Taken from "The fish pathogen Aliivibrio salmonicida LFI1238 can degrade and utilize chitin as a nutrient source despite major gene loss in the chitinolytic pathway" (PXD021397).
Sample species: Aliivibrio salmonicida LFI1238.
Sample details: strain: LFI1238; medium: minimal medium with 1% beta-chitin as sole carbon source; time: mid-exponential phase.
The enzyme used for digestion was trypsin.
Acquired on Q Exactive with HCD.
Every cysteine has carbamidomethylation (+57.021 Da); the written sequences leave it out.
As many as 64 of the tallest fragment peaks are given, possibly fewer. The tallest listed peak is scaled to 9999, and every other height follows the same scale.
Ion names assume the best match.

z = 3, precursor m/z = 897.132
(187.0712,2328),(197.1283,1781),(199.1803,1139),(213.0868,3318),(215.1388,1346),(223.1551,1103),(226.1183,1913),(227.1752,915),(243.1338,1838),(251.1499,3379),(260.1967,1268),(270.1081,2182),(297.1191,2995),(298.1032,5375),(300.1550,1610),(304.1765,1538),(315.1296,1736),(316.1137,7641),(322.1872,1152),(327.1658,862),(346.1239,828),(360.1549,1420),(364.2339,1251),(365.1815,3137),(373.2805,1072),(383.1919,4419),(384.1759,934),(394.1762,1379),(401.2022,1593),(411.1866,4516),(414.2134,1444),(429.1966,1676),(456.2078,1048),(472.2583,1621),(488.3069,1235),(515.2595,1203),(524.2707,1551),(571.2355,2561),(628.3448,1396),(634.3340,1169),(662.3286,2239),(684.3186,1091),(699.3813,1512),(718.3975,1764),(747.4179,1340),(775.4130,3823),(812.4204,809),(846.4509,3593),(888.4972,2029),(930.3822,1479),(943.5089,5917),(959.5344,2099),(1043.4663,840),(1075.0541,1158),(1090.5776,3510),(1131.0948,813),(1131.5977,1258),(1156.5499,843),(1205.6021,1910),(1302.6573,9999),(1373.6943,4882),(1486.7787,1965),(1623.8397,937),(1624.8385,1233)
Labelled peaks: y2+ +IK (260.1967); y3+ +L (373.2805); y4+ +D (488.3069); y6+ +TE (718.3975); y7+ +Q (846.4509); y8+ +P (943.5089); y8++ (472.2583); y9+ +F (1090.5776); y10+ +D (1205.6021); y11+ +P (1302.6573); y12+ +A (1373.6943); y13+ +L (1486.7787); y14+ +H (1623.8397); y14++ (812.4204); y19++ (1131.0948); b2+ +EG (187.0712); b3+ +Q[+0.9840] (316.1137); b4+ +I (429.1966); b3-H2O+ (298.1032); b4-H2O+ (411.1866); b5-H2O+ (524.2707); a4+ (401.2022); int. IL-CO (199.1803); int. PD (213.0868); int. Q[+0.9840]I-CO (215.1388); int. LH-CO (223.1551); int. PQ (226.1183); int. IL (227.1752); int. Q[+0.9840]I (243.1338); int. LH (251.1499); int. GQ[+0.9840]I (300.1550); int. HLA (322.1872); int. PQT (327.1658); int. TED (346.1239); int. PDF (360.1549); int. LHL (364.2339); int. YLH (414.2134); int. PQTE (456.2078); int. TYLH (515.2595); int. PQTED (571.2355); int. PQTEDL (684.3186); y19++ isotope (1131.5977); y14+ isotope (1624.8385)
Putative peptide: EGQ[+0.9840]ILFTYLHLAPDFPQTEDLIK
Probability correct: 95%
Also possible: none
PTMs: deamidation on Q3
Molecular formula: C126H189N27O38
Calculated monoisotopic mass: 2688.3687 Da
Share of listed intensity explained: 71%
Protein match: Alanine dehydrogenase (aladh, B6ENN0)
Position in protein: 87-109
Taxon: Aliivibrio salmonicida
Stretches of unproven order: E1-G2, L5-L9, T18-E19, I22-K23